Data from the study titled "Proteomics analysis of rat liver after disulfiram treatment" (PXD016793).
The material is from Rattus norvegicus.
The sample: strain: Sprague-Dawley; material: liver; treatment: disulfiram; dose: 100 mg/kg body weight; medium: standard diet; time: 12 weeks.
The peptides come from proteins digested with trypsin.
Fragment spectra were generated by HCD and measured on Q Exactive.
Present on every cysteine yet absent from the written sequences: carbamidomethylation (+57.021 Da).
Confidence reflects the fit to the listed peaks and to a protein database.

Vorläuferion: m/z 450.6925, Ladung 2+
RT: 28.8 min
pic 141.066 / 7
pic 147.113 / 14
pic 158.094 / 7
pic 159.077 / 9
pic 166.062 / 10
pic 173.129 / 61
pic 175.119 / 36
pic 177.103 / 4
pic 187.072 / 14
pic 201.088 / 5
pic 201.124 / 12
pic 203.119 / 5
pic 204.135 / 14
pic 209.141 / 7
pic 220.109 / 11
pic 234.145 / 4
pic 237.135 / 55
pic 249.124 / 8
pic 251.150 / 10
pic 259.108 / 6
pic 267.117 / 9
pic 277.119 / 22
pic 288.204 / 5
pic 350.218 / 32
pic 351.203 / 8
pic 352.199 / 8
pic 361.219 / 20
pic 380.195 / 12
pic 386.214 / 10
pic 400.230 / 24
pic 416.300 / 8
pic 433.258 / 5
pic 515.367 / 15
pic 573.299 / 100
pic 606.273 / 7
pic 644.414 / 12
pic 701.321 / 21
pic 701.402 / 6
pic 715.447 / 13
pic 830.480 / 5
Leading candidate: M(ox)FSAEN(deam)GK
P(correct): 50%
Neutral mass: 899.370 Da
Matched peaks:
y1 +K	147.113
y2 +G	204.135
y6	606.273
a2	267.117